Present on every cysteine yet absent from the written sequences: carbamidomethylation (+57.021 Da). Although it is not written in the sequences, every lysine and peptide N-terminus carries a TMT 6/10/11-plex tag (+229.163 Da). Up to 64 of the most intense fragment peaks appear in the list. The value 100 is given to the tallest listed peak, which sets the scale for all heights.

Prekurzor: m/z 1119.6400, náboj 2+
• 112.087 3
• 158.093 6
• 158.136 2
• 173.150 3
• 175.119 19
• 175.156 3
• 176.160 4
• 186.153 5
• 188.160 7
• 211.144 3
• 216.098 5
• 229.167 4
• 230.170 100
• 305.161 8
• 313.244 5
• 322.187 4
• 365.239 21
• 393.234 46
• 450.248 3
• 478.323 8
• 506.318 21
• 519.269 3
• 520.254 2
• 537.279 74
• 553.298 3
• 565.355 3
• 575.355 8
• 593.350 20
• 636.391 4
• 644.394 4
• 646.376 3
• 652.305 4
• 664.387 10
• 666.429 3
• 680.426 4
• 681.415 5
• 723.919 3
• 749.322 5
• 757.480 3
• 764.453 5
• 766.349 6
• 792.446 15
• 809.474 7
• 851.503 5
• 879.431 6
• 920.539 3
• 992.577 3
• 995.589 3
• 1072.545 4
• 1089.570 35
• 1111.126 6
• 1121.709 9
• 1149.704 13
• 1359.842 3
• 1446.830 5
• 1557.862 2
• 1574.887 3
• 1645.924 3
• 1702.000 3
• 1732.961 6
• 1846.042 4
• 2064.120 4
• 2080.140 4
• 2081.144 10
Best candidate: YLSAQKPLLNDSQFR (confidence 0.99)
Molecular formula: C96[13C]8H166N24[15N]2O28
Error: +3.6 ppm
Backbone bonds with an ion: 13 of 14
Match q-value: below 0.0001
Source protein: Carnitine O-palmitoyltransferase 2, mitochondrial (Cpt2, P52825)
Location: 64-78
Organism: Mus musculus
Labelled peaks: 230.170 -> tag ion | 537.279 -> y4 | 393.234 -> b1 | 1089.570 -> y9 | 506.318 -> b2 | 365.239 -> a1 | 593.350 -> b3 | 175.119 -> y1 | 792.446 -> b5 | 1149.704 -> b6 | 664.387 -> b4 | 1121.709 -> a6 | 305.161 -> y2-NH3 | 478.323 -> a2 | 1111.126 -> prec-NH3++ | 158.093 -> y1-NH3 | 879.431 -> y7 | 1732.961 -> y13 | 766.349 -> y6 | 764.453 -> a5 | 851.503 -> b11++ | 1446.830 -> y10 | 216.098 -> internal SQ | 749.322 -> y6-NH3 | 652.305 -> y5 | 322.187 -> y2 | 1072.545 -> y9-NH3 | 636.391 -> a4 | 644.394 -> internal SAQK | 1846.042 -> y14 | 680.426 -> b8++ | 519.269 -> y4-H2O | 565.355 -> a3 | 112.087 -> immonium R-NH3 | 1645.924 -> y12 | 450.248 -> y3 | 723.919 -> y10++ | 1574.887 -> y11 | 211.144 -> internal PL | 553.298 -> internal PLLND | 1702.000 -> b11 | 646.376 -> b4-H2O | 1359.842 -> b8 | 1557.862 -> y11-NH3 | 520.254 -> y4-NH3

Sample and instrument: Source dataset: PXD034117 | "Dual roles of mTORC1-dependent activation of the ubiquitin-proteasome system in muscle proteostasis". Derived from Mus musculus. Conditions of this sample: material: skeletal muscle. Protease for the digest: trypsin. Spectra from Q Exactive HF.